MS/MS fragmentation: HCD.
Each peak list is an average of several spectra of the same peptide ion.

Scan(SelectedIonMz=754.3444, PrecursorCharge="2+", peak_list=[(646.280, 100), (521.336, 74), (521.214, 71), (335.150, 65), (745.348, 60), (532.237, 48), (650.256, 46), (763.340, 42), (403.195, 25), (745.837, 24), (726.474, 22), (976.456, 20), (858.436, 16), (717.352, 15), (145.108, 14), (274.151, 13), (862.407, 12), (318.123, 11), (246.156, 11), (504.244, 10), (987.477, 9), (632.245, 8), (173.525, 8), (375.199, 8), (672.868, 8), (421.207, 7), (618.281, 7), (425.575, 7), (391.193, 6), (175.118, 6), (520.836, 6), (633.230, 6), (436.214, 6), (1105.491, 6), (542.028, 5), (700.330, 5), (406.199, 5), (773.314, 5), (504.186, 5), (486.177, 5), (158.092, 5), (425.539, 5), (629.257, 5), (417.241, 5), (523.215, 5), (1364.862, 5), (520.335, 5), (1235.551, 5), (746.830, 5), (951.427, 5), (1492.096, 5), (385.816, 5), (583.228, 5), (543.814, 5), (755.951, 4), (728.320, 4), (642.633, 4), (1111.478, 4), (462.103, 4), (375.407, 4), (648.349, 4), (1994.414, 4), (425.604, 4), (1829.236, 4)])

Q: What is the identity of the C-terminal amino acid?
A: R, that is, arginine.

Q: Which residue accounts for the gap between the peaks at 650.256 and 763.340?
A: The residue mass of leucine or isoleucine (L/I) is 113.084, which matches the gap of 113.084.

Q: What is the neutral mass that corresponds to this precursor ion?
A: Mass (neutral) 1506.674 Da, computed as (m/z − 1.00728) × 2.

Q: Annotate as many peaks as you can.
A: 175.118 (y1), 335.150 (y2), 521.214 (y4), 650.256 (y5), 763.340 (y6), 862.407 (y7), 976.456 (y8), 1105.491 (y9), 274.151 (b1), 403.195 (b2), 532.237 (b3), 646.280 (b4), 745.348 (b5), 858.436 (b6), 987.477 (b7), 158.092 (y1-NH3), 318.123 (y2-NH3), 504.186 (y4-NH3), 632.245 (y5-H2O), 633.230 (y5-NH3), 629.257 (b4-NH3), 728.320 (b5-NH3), 246.156 (a1), 375.199 (a2), 504.244 (a3), 618.281 (a4), 717.352 (a5), 745.837 (precursor-NH3++), 145.108 (cleaved tag)

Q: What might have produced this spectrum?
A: [+144.1021]-EEENVIEGEC[+57.0215]R
Assignment confidence: 99%

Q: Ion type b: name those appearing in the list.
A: b1, b2, b3, b4, b5, b6 and b7.

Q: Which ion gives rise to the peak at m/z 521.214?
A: The signal at m/z 521.214 corresponds to y4, namely the last 4 residues (GECR), charge 1+.

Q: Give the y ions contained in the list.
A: y1, y2, y4, y5, y6, y7, y8 and y9.